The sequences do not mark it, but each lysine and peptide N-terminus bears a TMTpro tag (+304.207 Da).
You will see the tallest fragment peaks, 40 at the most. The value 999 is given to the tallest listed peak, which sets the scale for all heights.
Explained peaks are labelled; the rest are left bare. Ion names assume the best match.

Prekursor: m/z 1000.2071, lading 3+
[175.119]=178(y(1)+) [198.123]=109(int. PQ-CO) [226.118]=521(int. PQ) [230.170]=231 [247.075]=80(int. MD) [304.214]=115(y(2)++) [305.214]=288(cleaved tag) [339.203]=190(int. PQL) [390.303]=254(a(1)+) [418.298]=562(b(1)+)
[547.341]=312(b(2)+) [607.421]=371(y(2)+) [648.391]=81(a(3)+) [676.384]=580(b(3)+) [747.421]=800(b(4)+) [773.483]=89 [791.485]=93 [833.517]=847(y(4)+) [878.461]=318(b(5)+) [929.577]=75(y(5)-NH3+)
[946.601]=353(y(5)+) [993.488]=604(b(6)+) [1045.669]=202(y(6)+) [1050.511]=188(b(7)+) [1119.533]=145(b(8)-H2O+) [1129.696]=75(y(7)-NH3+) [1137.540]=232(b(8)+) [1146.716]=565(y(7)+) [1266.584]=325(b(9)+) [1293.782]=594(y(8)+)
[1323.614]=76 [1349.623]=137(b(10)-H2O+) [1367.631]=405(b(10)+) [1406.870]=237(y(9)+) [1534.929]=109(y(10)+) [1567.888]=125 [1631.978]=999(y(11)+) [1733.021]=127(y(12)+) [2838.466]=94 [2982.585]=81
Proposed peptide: IEEAMDGSETPQLFTVLPEKR
Confidence in the match: 0.99
Alternative assignments: n/a
Chemical formula: C120[13C]14H218N28[15N]4O42S | Monoisotopic mass: 2997.5978 Da | Error: +0.6 ppm | From protein: Splicing factor 3B subunit 2 (Sf3b2, Q3UJB0) | Measured neutral mass: 2997.599 Da

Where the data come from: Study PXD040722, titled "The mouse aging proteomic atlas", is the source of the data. Sample organism: Mus musculus. Recorded for this sample: strain: C57BL/6J; genotype: wild type; mixed in run: ages 6, 15, 24 and 30 months. Enzymatic digestion was performed using trypsin. MS used: Orbitrap Fusion Lumos.